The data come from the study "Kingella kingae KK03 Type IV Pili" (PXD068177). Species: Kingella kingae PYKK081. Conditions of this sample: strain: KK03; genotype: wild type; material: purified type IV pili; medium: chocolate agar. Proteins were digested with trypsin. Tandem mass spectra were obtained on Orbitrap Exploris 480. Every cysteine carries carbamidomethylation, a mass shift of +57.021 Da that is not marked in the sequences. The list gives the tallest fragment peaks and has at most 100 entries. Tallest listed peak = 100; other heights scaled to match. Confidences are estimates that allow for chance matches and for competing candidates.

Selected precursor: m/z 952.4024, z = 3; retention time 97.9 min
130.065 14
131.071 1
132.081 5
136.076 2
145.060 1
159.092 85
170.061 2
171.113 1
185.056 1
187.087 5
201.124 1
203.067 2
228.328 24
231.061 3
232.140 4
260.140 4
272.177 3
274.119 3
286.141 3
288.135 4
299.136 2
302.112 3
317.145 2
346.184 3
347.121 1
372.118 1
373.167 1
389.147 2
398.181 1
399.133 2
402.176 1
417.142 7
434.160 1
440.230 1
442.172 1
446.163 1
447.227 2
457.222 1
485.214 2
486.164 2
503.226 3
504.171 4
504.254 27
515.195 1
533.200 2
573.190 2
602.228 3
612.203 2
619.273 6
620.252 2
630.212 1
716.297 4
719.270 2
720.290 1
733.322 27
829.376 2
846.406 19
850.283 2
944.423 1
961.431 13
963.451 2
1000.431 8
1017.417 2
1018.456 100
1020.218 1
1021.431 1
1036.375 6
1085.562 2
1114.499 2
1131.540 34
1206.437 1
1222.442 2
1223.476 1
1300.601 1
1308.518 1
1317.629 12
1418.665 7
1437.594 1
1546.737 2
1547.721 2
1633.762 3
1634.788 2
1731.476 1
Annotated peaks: internal SG 145.060 | immonium W 159.092 | internal LG 171.113 | a2 203.067 | b2 231.061 | y2 232.140 | internal TW-CO 260.140 | internal WS 274.119 | internal LGD 286.141 | internal TW 288.135 | internal DW 302.112 | internal SGAT 317.145 | y3 346.184 | internal SGSD 347.121 | internal WW 373.167 | a3 389.147 | b3-H2O 399.133 | internal WSGA 402.176 | b3 417.142 | y4 447.227 | b4-H2O 486.164 | b4 504.171 | y5 504.254 | b5-H2O 573.190 | y6 619.273 | b6-H2O 630.212 | y7-NH3 716.297 | y7 733.322 | y8-NH3 829.376 | y8 846.406 | b8 850.283 | y9 961.431 | y10-H2O 1000.431 | y10 1018.456 | b9 1036.375 | y11-NH3 1114.499 | y11 1131.540 | b10 1222.442 | y12-NH3 1300.601 | y12 1317.629 | y13 1418.665 | y15 1546.737 | y16 1633.762
Call: DDWSSGSDWWSGATWLGDINDGTNGR - high
Molecular formula: C123H167N35O45 | Error: -0.1 ppm | Bond coverage: 19 of 25 | Protein's organism: Kingella kingae | Residues whose order the peaks leave open: S5-D8, G12-A13, G25-R26